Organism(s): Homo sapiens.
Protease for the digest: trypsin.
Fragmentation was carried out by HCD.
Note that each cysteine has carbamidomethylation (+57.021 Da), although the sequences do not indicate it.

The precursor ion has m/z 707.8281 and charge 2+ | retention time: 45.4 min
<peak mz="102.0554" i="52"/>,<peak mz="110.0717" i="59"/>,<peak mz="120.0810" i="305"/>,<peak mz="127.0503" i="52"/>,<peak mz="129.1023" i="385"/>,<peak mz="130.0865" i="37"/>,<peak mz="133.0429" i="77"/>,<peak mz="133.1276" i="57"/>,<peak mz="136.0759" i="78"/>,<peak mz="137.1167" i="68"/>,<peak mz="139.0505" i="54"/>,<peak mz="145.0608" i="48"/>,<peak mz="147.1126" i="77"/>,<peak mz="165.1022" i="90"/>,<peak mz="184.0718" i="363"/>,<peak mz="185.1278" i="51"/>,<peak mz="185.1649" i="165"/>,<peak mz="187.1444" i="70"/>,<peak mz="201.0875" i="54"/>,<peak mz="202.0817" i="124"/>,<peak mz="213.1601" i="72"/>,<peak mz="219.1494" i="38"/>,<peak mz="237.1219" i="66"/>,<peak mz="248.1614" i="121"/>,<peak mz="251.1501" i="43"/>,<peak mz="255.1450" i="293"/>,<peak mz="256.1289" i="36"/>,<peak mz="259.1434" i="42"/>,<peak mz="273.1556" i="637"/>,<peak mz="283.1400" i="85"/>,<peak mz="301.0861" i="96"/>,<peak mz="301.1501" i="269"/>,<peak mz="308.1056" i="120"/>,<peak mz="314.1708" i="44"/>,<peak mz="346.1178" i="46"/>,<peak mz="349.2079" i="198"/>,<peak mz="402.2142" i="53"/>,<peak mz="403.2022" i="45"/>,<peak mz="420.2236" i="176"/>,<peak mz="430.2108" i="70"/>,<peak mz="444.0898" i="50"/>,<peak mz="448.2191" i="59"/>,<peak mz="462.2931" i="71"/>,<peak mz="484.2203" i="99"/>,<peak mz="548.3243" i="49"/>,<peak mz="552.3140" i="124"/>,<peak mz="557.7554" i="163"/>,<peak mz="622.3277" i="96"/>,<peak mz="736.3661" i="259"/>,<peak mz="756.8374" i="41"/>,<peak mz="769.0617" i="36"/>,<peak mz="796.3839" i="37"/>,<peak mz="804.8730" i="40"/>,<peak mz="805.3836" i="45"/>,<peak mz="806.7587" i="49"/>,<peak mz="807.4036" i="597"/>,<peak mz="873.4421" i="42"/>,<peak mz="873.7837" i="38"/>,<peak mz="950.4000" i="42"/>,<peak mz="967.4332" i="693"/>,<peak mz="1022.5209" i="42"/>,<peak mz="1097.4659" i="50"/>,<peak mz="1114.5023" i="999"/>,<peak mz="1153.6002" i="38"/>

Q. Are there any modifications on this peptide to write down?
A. No, none.

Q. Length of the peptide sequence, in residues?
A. It has 13 residues.

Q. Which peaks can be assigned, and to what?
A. 147.11 = y1, 248.16 = y2, 349.21 = y3, 462.29 = y4, 622.33 = y5, 736.37 = y6, 807.40 = y7, 967.43 = y8, 484.22 = y8 2+, 1114.50 = y9, 557.76 = y9 2+, 145.06 = b2, 202.08 = b3, 301.15 = b4, 448.22 = b5, 129.10 = y1-H2O, 130.09 = y1-NH3, 950.40 = y8-NH3, 1097.47 = y9-NH3, 127.05 = b2-H2O, 184.07 = b3-H2O, 283.14 = b4-H2O, 430.21 = b5-H2O, 273.16 = a4, 420.22 = a5, 308.11 = int FC, 346.12 = int CAN, 120.08 = immonium F, 133.04 = immonium C(cam)

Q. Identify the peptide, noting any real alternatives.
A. GSGVFCANCLTTK [very strong]